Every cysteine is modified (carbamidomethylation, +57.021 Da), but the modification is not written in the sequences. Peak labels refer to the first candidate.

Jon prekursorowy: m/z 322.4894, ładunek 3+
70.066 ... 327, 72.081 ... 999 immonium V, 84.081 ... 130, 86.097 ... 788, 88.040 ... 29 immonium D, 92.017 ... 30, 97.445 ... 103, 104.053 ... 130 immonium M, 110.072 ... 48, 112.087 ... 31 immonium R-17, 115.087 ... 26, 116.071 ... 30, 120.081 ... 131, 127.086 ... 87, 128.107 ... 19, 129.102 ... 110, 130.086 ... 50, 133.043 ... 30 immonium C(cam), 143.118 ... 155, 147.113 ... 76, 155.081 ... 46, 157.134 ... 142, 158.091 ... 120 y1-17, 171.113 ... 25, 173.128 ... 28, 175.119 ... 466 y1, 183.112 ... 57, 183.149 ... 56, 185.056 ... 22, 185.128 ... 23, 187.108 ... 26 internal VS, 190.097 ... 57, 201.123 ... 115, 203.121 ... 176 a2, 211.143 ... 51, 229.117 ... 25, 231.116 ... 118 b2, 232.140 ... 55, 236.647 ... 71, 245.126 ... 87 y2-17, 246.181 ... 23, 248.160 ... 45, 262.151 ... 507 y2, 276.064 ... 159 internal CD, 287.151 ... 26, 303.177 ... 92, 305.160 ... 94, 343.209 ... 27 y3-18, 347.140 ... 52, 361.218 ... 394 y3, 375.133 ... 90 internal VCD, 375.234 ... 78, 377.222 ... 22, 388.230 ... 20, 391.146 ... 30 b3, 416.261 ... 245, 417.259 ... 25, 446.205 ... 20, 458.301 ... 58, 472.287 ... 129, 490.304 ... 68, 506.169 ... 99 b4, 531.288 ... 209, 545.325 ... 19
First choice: MVCDVVSR
Match probability: 99%
Also possible: none in contention
Mods: only the fixed ones | Theoretical neutral mass: 964.4470 Da | Precursor mass error: -0.7 ppm | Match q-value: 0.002 | Precursor neutral mass: 964.446 Da

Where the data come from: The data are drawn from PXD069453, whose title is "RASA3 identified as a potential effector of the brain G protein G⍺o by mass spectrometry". The sample was obtained from Mus musculus. Sample conditions: material: whole brain lysate immunoprecipitate; treatment: anti-Gαo IP, GDP; dose: 100 µM nucleotide; extract: gel plug in-gel tryptic digest. Protease for the digest: trypsin. Fragmentation by HCD; spectra measured on Q Exactive Plus.